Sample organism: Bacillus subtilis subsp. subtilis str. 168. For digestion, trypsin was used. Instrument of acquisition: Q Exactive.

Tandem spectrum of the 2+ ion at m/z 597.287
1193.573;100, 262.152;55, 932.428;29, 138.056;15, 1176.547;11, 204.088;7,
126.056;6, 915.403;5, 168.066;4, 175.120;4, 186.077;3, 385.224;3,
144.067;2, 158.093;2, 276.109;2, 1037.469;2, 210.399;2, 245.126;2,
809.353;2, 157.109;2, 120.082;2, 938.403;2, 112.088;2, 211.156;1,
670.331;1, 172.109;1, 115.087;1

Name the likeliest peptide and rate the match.
RVEGNNFDSR, probability 99%

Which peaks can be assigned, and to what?
y1 +R = 175.120, y2 +S = 262.152, y7 = 809.353, y8 +E = 938.403, y9 +V = 1037.469, b3 +RVE = 385.224, b6 +GNN = 670.331, b8 +FD = 932.428, y1-H2O = 157.109, y1-NH3 = 158.093, y2-NH3 = 245.126, b8-NH3 = 915.403, precursor = 1193.573, immonium R-NH3 = 112.088, immonium F = 120.082

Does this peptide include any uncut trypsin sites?
Count: 1. Location: after R1.

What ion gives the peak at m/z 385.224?
Assignment for m/z 385.224: b3, i.e. the first 3 residues (RVE), charge 1+.

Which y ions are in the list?
y1, y2, y7, y8 and y9.

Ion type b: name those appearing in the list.
b3, b6 and b8.